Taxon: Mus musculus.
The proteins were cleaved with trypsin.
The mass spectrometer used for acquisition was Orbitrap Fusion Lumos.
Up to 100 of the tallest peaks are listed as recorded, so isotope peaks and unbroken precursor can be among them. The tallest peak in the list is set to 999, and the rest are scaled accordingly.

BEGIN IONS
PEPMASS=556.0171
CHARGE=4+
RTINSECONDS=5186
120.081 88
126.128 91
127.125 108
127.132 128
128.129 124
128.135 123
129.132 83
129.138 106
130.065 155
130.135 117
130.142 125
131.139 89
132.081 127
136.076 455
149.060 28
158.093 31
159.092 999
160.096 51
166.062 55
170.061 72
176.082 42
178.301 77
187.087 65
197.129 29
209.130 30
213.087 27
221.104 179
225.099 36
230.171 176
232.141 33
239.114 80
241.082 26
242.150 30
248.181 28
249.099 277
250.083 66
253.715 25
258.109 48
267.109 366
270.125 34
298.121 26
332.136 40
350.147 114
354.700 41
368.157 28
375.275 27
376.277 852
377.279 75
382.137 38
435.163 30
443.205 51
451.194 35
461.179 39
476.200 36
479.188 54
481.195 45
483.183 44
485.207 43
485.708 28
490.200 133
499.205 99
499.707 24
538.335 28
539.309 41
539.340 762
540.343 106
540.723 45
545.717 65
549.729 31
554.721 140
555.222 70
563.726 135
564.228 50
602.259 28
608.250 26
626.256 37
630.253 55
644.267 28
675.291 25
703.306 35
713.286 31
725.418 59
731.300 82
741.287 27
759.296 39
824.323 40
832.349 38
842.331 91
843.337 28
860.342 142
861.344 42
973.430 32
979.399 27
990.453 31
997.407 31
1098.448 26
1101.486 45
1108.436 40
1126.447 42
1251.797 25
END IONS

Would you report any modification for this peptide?
Yes - a TMT 6/10/11-plex tag on K15.

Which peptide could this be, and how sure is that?
EHTEFTDHELQEWYK(tmt), confident, 98%

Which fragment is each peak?
120.081 immonium F, 126.128 tag reporter, 127.125 tag reporter, 127.132 tag reporter, 128.129 tag reporter, 128.135 tag reporter, 129.132 tag reporter, 129.138 tag reporter, 130.135 tag reporter, 130.142 tag reporter, 131.139 tag reporter, 136.076 immonium Y, 159.092 immonium W, 160.096 immonium W 13C, 230.171 cleaved tag, 239.114 a2, 242.150 internal-LQ, 258.109 internal-QE, 267.109 b2, 350.147 b3-18, 354.700 y3-17^2, 368.157 b3, 376.277 y1, 377.279 y1 13C, 382.137 internal-DHE, 479.188 b4-18, 483.183 internal-TDHE, 490.200 b8-18^2, 499.205 b8^2, 499.707 b8^2 13C, 539.340 y2, 540.343 y2 13C, 563.726 b9^2, 564.228 b9^2 13C, 626.256 b5-18, 644.267 b5, 675.291 b11-18^2, 725.418 y3, 832.349 a7, 842.331 b7-18, 843.337 b7-18 13C, 860.342 b7, 861.344 b7 13C, 979.399 b8-18, 997.407 b8, 1098.448 a9, 1108.436 b9-18, 1126.447 b9

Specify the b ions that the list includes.
b2, b3, b5, b7, b8 and b9.

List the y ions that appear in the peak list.
y1, y2 and y3.

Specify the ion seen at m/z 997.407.
That peak, m/z 997.407, is b8: the first 8 residues (EHTEFTDH), charge 1+.

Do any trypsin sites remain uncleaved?
There are none.